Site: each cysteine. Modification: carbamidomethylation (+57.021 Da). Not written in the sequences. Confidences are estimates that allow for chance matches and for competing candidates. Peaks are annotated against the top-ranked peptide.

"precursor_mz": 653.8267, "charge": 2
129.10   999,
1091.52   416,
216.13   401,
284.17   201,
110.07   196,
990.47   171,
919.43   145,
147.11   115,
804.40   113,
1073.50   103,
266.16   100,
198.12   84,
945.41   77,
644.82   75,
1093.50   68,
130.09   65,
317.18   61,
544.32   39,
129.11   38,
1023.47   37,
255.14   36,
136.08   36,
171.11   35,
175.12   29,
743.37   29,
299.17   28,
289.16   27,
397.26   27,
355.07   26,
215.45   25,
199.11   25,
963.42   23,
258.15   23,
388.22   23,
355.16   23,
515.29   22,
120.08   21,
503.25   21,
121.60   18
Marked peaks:
y1+ +K	147.11
y2+ +H	284.17
y3+ +L	397.26
y4+ +F	544.32
y6+ +ME	804.40
y7+ +D	919.43
y8+ +A	990.47
y9+ +T	1091.52
b2+ +SK	216.13
b3+ +T	317.18
b4+ +A	388.22
b5+ +D	503.25
b9+	1023.47
y1-H2O+	129.10
y1-NH3+	130.09
y2-H2O+	266.16
y9-H2O+	1073.50
b2-H2O+	198.12
b2-NH3+	199.11
b3-H2O+	299.17
p-H2O++	644.82
immonium H	110.07
immonium F	120.08
Hits:
1. SKTADMEFLHK 99%
Modified residues: none; Calculated mass: 1305.6387 Da; Share of listed intensity explained: 87%; Bonds covered: 8 of 10; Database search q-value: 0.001; Neutral mass: 1305.639 Da; Cleavage: one end was not made by the enzyme; Residues whose order the peaks leave open: S1-K2, M6-E7

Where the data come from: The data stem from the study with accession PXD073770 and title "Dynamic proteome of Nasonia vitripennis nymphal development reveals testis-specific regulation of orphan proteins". The sample was prepared from Nasonia vitripennis. The digest was prepared with trypsin. Instrument for these spectra: Q Exactive HF.